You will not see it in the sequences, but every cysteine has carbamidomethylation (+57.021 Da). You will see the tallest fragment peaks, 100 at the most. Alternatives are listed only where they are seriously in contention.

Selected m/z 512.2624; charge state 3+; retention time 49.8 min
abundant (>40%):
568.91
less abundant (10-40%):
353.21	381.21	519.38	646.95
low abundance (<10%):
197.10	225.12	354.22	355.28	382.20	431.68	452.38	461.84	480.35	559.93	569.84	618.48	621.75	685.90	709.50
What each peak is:
b4-H2O+: 381.21
b4-H2O+ 13C: 382.20
y11+++: 431.68
y7++: 461.84
b5-H2O+: 480.35
y8++: 519.38
y9-H2O++: 559.93
y9++: 568.91
y10++: 618.48
y11++: 646.95
Assignment: ELGVVDCHDHLIK, probability 99%
Mods: only the fixed ones
Elemental formula: C66H107N19O21S
Theoretical neutral mass: 1533.7610 Da
Cleavages seen: 5 of 12
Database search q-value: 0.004
Protein match: Phosphotriesterase-related protein (mhp389, Q600R5)
Protein's organism: Mesomycoplasma hyopneumoniae
Precursor neutral mass: 1533.765 Da
Termini: one end was not made by the enzyme

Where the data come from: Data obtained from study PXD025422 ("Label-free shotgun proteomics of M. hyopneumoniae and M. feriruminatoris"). The study covers Mesomycoplasma hyopneumoniae 232 and Mycoplasma feriruminatoris. Experimental condition: strain: 232; material: cells; medium: Hayflick medium without glucose with 0.5% sodium pyruvate; time: 48 h growth. The digest was prepared with trypsin. The measurements used LTQ Orbitrap Velos as the mass spectrometer and CID for fragmentation. Low-resolution MS/MS; allow 0.5 m/z on fragment masses.